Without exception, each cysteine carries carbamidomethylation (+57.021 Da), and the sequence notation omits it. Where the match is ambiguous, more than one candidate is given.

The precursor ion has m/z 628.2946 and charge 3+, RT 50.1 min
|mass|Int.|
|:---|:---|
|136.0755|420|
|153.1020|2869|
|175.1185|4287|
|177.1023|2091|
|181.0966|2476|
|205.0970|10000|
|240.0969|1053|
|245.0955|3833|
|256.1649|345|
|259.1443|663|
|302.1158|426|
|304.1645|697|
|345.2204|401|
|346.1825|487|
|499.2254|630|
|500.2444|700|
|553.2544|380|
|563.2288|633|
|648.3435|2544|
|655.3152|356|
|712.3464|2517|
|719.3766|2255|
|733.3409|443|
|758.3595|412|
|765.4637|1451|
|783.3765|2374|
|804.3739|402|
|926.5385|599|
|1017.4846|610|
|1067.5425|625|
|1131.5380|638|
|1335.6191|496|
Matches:
#1 FGVPM[Oxidation]GFGGPHAGYM[Oxidation]AVR, 0.99
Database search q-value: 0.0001; Precursor neutral mass: 1881.862 Da; Order taken from the database: F1-G2, P4-M5, G6-F7, P10-H11, Y14-M15, A16-V17
What each peak is:
175.1185	y1
345.2204	y3
655.3152	y5
712.3464	y6
783.3765	y7
1017.4846	y9
1131.5380	y11
1335.6191	y13
205.0970	b2
304.1645	b3
648.3435	y6-CH4SO
719.3766	y7-CH4SO
177.1023	a2
245.0955	int PM[Oxidation]
302.1158	int PM[Oxidation]G
563.2288	int PM[Oxidation]GFGG
136.0755	Imm-Y

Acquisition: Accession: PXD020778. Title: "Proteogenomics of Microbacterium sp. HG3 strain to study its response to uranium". organism=Microbacterium sp. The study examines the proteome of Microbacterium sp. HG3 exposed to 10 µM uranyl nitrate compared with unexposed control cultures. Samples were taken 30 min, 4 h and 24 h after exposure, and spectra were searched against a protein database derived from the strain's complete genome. Recorded for this sample: strain: HG3. enzyme=trypsin. Instrument: Q Exactive HF.